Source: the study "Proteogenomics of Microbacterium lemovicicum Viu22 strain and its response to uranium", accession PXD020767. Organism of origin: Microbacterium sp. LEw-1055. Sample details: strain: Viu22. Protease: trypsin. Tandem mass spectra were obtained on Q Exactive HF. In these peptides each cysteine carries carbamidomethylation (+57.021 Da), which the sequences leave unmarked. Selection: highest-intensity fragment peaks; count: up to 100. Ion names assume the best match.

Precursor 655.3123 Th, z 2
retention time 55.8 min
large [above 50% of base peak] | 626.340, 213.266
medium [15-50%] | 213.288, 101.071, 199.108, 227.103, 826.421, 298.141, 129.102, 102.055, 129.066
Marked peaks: a2+ at 101.071, imm(E) at 102.055, b2+ at 129.066, internal EP-CO at 199.108, internal EP at 227.103, internal AEP at 298.141, y5+ at 626.340, y7+ at 826.421
Assignment: GAEPEAEPWAPR
Chance of being right: 90%
Runners-up: n/a
Chemical formula: C58H84N16O19
Calculated mass: 1308.6099 Da
Mass error: +0.1 ppm
Backbone bonds with an ion: 3 of 11
Observed mass: 1308.610 Da
Stretches of unproven order: G1-A2, E3-E5, A6-E7, P8-R12